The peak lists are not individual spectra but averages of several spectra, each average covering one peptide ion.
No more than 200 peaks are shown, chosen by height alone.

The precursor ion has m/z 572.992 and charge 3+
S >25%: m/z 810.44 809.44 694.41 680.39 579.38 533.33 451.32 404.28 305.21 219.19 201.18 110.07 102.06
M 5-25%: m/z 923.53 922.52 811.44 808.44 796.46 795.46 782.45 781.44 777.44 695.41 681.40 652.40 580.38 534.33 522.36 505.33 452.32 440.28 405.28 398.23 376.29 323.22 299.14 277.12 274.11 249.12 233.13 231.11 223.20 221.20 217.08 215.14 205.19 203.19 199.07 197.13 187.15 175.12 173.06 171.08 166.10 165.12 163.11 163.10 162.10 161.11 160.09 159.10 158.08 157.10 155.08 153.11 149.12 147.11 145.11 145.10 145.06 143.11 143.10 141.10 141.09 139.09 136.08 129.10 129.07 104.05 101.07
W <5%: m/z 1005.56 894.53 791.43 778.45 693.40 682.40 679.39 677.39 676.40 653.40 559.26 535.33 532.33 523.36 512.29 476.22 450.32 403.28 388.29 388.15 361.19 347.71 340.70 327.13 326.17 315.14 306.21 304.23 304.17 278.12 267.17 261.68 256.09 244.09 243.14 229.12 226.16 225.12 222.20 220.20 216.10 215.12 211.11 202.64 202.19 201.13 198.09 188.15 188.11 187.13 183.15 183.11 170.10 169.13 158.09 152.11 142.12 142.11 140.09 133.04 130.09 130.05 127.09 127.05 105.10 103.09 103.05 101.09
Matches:
1. [iTRAQ8plex]-VEFEITN[Deamidated]GAK[iTRAQ8plex] (0.99)
Modifications: an iTRAQ 8-plex tag on the N-terminus, deamidation on N7 and an iTRAQ 8-plex tag on K10
Elemental formula: C63[13C]14H125N17[15N]2O24
Calculated mass: 1715.9555 Da
Matched intensity: 51%
Bonds covered: 9 of 9
Protein's organism: Escherichia coli
Stretches of unproven order: none
Assignments: imm. E at 102.06, y1++ at 226.16, internal N[Deamidated]GA at 244.09, internal TN[Deamidated]G-H2O at 256.09, y2++ at 261.68, internal TN[Deamidated]G at 274.11, intact tag at 305.21, intact tag isotope at 306.21, y4++ at 347.71, a1 at 376.29, y5++ at 398.23, b1 at 404.28, b1 isotope at 405.28, y1 at 451.32, y1 isotope at 452.32, a2 at 505.33, y2 at 522.36, y2 isotope at 523.36, b2 at 533.33, b2 isotope at 534.33, b2 2nd isotope at 535.33, y3 at 579.38, y3 isotope at 580.38, a3 at 652.40, a3 isotope at 653.40, y4-H2O at 676.40, y4-H2O isotope at 677.39, b3 at 680.39, b3 isotope at 681.40, b3 2nd isotope at 682.40, y4 at 694.41, y4 isotope at 695.41, y5-H2O at 777.44, y5-H2O isotope at 778.45, a4 at 781.44, a4 isotope at 782.45, b4-H2O at 791.43, y5 at 795.46, y5 isotope at 796.46, b4 at 809.44, b4 isotope at 810.44, b4 2nd isotope at 811.44, a5 at 894.53, b5 at 922.52, b5 isotope at 923.53, b6-H2O at 1005.56

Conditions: Organism(s): Escherichia coli. For these spectra the fragmentation method was HCD.